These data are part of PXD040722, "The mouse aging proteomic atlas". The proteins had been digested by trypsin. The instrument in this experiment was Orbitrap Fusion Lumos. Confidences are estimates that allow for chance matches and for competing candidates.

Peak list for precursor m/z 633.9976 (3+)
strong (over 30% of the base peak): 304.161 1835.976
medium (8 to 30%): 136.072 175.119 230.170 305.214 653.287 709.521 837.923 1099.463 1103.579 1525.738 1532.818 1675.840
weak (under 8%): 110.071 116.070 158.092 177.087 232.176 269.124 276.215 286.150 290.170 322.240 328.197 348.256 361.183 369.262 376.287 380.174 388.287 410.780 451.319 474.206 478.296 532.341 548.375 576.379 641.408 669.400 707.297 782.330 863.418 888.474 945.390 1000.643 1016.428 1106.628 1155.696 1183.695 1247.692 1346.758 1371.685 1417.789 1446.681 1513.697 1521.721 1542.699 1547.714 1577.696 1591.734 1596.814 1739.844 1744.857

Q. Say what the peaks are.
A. 175.119 [y1 +R] | 304.161 [y2 +E] | 653.287 [y5 +YAD] | 782.330 [y6 +E] | 945.390 [y7 +Y] | 1016.428 [y8 +A] | 369.262 [b1 2+ +[TMTpro]-K[TMTpro]] | 478.296 [b3 2+ +M[Oxidation]A] | 1247.692 [b5 +YE] | 1596.814 [b8 +YAD] | 158.092 [y1-NH3] | 286.150 [y2-H2O] | 1099.463 [y9-CH4SO] | 1183.695 [b5-CH4SO] | 1346.758 [b6-CH4SO] | 1417.789 [b7-CH4SO] | 1532.818 [b8-CH4SO] | 709.521 [a1] | 305.214 [cleaved tag]

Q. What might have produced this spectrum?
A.
* [TMTpro]-K[TMTpro]M[Oxidation]AYEYADER, probability 0.99

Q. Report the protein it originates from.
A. Small ribosomal subunit protein uS14m (Mrps14, Q9CR88), residues 42 to 51.

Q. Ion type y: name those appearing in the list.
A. y1, y2, y5, y6, y7 and y8.

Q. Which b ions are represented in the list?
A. b1, b3, b5 and b8.

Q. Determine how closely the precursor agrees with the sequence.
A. Calculated m/z: 633.9971; error: +0.9 ppm.